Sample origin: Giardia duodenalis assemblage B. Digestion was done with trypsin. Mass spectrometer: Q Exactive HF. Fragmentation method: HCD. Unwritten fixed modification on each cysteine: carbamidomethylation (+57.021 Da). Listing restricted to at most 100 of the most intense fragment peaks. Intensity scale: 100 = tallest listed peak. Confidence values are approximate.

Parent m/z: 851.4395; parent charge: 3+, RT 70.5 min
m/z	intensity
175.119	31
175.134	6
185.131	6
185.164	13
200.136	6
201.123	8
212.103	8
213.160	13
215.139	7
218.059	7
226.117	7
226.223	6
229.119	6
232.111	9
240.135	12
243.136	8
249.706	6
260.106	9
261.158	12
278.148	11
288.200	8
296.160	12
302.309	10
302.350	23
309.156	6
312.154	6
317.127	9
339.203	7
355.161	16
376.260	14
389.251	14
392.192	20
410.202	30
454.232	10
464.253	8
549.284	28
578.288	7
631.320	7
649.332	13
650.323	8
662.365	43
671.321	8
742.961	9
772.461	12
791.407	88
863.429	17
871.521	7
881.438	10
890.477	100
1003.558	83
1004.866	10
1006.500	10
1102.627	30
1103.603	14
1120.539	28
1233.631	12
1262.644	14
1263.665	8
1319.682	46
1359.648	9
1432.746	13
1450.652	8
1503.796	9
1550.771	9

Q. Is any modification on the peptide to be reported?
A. No.

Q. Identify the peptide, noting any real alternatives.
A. {"GGPPTPAADVWALGCVLVELCTLR": "99%"}

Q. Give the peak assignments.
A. 175.119 -> y1, 185.164 -> internal-VL-CO, 201.123 -> internal-VE-CO, 212.103 -> b3, 213.160 -> internal-VL, 215.139 -> internal-TL, 218.059 -> internal-GC, 229.119 -> internal-VE, 232.111 -> internal-CV-CO, 240.135 -> internal-PAA, 243.136 -> internal-EL, 260.106 -> internal-CV, 278.148 -> internal-PPT-H2O, 288.200 -> y2, 296.160 -> internal-PPT, 309.156 -> b4, 317.127 -> internal-GCV, 355.161 -> internal-PAAD, 389.251 -> y3, 392.192 -> b5-H2O, 410.202 -> b5, 454.232 -> internal-PAADV, 464.253 -> internal-PPTPA, 549.284 -> y4, 578.288 -> b7, 631.320 -> b8-H2O, 649.332 -> b8, 662.365 -> y5, 791.407 -> y6, 863.429 -> b10, 890.477 -> y7, 1003.558 -> y8, 1102.627 -> y9, 1120.539 -> b12, 1233.631 -> b13, 1262.644 -> y10, 1319.682 -> y11, 1432.746 -> y12, 1503.796 -> y13

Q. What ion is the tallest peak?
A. That peak, m/z 890.477, is y7: the last 7 residues (VELCTLR), charge 1+.